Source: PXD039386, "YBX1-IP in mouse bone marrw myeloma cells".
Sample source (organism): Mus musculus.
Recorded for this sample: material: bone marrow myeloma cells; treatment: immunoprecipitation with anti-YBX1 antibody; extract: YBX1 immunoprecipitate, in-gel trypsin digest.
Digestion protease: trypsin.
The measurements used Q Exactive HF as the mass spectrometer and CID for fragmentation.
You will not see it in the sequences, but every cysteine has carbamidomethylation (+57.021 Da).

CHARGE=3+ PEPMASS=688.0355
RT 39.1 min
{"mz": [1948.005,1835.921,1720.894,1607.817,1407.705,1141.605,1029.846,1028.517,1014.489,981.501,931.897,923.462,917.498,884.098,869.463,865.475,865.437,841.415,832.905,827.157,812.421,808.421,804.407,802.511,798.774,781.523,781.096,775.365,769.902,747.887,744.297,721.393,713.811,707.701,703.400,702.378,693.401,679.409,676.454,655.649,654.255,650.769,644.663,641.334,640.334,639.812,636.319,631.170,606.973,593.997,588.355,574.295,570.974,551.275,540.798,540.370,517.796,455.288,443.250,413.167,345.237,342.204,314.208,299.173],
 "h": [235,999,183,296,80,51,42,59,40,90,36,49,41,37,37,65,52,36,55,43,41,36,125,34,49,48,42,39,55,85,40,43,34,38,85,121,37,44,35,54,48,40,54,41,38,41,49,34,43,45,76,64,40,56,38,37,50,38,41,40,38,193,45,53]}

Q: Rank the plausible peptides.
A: LLDILSEHLYYDEIAVR (99%)

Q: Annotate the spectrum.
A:
314.208,a3
342.204,b3
443.250,int(ILSE)
455.288,b4
517.796,b9^2+
702.378,y6
804.407,y13^2+
865.437,y7
1028.517,y8
1141.605,y9
1407.705,y11
1607.817,y13
1720.894,y14
1835.921,y15

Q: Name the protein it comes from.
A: TBP-associated factor 170 (Btaf1, A0ZVB6), residues 753 to 769.

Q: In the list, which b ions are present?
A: b3, b4 and b9.

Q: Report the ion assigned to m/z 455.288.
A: The peak at m/z 455.288 is the ion b4, which here means the first 4 residues (LLDI), charge 1+.